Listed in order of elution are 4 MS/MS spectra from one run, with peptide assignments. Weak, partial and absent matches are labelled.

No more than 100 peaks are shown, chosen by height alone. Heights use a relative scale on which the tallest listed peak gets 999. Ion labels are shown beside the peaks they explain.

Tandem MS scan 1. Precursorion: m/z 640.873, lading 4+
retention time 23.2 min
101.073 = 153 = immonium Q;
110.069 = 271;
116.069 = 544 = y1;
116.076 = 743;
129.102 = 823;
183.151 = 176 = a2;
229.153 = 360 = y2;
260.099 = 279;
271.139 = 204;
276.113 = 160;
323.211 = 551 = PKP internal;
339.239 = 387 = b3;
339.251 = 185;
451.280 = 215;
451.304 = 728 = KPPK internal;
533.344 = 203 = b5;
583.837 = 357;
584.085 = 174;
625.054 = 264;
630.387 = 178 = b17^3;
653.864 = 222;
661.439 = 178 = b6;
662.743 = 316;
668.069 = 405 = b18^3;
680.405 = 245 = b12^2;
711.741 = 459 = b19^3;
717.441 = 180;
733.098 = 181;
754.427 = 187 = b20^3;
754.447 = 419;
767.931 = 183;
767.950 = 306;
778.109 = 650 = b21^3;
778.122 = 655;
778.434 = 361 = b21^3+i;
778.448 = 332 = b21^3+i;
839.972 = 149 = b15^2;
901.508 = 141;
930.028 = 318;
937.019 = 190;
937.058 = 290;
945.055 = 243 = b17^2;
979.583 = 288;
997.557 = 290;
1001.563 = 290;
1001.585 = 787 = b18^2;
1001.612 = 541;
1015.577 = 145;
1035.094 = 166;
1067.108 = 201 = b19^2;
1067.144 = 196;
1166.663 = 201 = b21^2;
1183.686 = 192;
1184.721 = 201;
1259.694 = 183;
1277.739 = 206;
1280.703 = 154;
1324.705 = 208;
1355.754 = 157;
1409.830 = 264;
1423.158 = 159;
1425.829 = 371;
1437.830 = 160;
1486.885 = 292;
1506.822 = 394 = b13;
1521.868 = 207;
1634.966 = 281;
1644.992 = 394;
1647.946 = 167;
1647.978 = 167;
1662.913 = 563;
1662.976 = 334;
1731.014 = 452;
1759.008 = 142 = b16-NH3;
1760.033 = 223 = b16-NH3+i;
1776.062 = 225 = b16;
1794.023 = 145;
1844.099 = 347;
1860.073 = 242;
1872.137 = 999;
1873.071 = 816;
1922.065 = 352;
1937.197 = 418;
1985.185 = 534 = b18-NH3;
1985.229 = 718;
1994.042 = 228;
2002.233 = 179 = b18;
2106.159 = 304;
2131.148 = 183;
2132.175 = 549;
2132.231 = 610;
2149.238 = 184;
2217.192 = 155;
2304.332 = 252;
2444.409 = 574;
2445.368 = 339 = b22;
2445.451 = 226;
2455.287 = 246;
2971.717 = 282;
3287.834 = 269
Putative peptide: LPKPPKPVSKMRM(ox)ATPLLMQALP
Match probability: 0.70
Alternatives: LPKPPKPVSKM(ox)RMATPLLMQALP [0.25]
Positional isomers that this scan does not fully resolve.
Source protein: HLA class II histocompatibility antigen gamma chain (CD74, P04233) | Observed mass: 2559.463 Da

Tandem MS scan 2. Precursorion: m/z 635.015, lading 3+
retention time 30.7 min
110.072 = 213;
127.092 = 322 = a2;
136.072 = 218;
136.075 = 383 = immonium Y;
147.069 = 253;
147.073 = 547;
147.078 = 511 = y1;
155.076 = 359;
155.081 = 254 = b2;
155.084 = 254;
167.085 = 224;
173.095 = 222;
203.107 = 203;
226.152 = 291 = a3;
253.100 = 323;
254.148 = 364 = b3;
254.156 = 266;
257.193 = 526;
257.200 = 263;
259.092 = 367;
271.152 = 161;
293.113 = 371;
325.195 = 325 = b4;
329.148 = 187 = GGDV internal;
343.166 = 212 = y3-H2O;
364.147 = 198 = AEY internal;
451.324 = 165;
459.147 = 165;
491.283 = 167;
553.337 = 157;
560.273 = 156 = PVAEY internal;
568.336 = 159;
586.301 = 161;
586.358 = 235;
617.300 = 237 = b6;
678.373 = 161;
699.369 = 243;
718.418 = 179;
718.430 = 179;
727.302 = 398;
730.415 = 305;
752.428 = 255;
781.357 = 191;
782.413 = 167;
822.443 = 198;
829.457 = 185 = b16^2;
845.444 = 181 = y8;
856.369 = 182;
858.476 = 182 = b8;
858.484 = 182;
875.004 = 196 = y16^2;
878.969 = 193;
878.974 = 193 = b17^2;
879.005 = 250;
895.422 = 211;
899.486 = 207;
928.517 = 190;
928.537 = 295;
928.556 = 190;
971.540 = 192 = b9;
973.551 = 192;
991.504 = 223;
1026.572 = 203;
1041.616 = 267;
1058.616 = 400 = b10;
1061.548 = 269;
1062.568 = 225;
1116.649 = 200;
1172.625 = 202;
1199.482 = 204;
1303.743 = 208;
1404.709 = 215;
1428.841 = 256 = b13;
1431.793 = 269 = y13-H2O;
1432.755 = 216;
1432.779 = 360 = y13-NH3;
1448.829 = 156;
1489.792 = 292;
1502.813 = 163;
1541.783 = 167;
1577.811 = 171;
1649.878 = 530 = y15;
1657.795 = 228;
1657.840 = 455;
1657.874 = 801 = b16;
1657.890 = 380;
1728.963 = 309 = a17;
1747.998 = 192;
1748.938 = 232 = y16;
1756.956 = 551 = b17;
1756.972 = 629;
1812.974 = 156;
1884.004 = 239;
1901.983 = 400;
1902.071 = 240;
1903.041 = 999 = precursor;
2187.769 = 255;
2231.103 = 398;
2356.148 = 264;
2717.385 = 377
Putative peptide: GPVAEYLKISKEIGGDVQ
Match probability: 0.99
Modifications: none | Source protein: Adenylyl cyclase-associated protein 1 (CAP1, Q01518) | Observed mass: 1902.023 Da

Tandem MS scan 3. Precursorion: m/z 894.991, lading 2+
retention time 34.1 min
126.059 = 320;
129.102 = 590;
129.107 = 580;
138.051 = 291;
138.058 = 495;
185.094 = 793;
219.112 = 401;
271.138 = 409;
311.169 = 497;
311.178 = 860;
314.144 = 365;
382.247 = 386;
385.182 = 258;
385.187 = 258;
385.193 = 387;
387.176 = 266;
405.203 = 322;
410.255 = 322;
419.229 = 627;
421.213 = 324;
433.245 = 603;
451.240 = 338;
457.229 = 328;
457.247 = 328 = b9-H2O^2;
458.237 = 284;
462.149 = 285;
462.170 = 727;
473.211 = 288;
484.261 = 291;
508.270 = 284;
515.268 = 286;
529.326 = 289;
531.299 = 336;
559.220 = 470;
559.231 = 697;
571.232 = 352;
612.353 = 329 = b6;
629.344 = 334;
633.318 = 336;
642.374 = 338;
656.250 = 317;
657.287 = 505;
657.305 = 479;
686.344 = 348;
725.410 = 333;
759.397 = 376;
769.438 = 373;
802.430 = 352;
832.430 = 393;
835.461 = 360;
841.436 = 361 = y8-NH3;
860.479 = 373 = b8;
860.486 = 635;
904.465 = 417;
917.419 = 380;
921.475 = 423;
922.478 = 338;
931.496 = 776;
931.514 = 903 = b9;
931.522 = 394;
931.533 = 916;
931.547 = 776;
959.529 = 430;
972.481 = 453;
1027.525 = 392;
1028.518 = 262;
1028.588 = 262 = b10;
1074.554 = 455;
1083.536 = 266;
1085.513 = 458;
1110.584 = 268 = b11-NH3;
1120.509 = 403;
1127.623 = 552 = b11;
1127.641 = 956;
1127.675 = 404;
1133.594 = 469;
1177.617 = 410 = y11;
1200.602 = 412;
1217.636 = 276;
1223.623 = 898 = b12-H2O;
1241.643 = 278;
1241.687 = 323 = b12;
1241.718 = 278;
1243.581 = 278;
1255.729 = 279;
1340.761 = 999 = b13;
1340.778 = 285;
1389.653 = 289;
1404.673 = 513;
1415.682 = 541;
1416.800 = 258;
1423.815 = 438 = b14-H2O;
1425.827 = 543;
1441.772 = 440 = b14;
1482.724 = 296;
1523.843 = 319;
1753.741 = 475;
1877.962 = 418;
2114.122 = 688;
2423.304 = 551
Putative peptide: KPGMVVTFAPVNVTTEV
Match probability: 0.99
Modifications: none | Observed mass: 1787.967 Da

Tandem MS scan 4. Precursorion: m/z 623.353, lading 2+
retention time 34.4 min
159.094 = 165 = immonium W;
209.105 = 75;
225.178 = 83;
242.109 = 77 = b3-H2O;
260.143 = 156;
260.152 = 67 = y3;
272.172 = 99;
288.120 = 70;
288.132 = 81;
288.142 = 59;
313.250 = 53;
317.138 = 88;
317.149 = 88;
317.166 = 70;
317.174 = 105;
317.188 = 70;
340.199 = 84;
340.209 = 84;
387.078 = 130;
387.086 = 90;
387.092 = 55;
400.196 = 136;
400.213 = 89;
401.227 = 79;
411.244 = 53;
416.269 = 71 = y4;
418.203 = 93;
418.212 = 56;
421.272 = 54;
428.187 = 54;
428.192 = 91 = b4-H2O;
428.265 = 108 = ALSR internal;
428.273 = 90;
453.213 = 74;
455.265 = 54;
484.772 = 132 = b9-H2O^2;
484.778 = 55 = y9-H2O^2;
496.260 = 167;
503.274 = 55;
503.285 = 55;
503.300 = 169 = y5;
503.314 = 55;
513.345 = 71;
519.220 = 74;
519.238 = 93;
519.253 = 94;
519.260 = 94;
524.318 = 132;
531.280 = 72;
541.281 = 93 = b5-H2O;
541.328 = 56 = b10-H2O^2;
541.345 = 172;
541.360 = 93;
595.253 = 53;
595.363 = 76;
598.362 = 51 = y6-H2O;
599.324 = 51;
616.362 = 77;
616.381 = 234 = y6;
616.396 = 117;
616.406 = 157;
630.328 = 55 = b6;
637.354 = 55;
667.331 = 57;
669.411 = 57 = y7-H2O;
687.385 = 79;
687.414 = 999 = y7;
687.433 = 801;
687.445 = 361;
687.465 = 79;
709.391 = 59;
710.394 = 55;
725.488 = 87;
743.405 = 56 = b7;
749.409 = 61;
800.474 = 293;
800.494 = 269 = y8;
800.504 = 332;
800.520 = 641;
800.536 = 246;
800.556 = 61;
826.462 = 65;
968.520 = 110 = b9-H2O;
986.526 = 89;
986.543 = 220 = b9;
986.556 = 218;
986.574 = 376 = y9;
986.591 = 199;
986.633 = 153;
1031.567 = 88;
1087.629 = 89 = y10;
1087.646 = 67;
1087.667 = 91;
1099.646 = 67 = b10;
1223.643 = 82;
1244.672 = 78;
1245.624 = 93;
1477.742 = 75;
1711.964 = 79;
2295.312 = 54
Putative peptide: SATWLALSRIAG
Match probability: 0.99
Modifications: none | Source protein: Sodium/potassium-transporting ATPase subunit alpha-1 (ATP1A1, P05023) | Observed mass: 1244.691 Da

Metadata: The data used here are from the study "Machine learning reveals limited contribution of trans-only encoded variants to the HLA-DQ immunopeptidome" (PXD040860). Sample organism: Homo sapiens. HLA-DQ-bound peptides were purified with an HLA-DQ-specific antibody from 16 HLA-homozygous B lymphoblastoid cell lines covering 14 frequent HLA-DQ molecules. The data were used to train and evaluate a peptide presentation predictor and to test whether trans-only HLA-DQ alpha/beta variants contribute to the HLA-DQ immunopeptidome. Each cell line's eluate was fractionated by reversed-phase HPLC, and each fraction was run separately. No protease was used to prepare these peptides. Spectra were acquired on TripleTOF 5600.